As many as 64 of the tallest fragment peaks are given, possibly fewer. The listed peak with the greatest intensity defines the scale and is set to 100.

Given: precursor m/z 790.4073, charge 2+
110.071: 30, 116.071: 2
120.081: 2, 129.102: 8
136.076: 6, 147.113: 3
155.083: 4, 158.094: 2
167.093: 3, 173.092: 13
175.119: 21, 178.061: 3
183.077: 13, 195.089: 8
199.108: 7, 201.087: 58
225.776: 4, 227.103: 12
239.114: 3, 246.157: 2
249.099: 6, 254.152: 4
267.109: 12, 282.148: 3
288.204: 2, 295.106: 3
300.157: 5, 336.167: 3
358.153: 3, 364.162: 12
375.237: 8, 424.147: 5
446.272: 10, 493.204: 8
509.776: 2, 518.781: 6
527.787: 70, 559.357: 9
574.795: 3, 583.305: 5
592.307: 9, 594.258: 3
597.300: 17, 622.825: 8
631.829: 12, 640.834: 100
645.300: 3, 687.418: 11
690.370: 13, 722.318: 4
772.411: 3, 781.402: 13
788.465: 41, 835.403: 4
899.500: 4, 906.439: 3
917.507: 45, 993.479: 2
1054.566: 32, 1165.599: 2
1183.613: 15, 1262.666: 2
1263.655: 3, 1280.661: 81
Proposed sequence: EAVPEHETQLASIR
Match confidence: 99%
Monoisotopic mass: 1578.8002 Da
Error: -0.1 ppm
Backbone bonds with an ion: 12 of 13
Measured neutral mass: 1578.800 Da
Residues whose order the peaks leave open: E1-A2
Assignments: 110.071 (imm H) | 158.094 (y1-NH3) | 173.092 (a2) | 175.119 (y1) | 183.077 (b2-H2O) | 199.108 (internal PE-CO) | 201.087 (b2) | 227.103 (internal PE) | 239.114 (internal EH-CO) | 249.099 (internal EH-H2O) | 267.109 (internal EH) | 282.148 (b3-H2O) | 288.204 (y2) | 300.157 (b3) | 364.162 (internal PEH) | 375.237 (y3) | 446.272 (y4) | 493.204 (internal PEHE) | 518.781 (y9-H2O(2+)) | 527.787 (y9(2+)) | 559.357 (y5) | 583.305 (y10-H2O(2+)) | 592.307 (y10(2+)) | 631.829 (y11-H2O(2+)) | 640.834 (y11(2+)) | 645.300 (b6-H2O) | 687.418 (y6) | 690.370 (y12(2+)) | 781.402 (precursor-H2O(2+)) | 788.465 (y7) | 899.500 (y8-H2O) | 917.507 (y8) | 1054.566 (y9) | 1165.599 (y10-H2O) | 1183.613 (y10) | 1280.661 (y11)

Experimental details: Peptides were generated by digestion with trypsin. MS2 fragmentation method: HCD.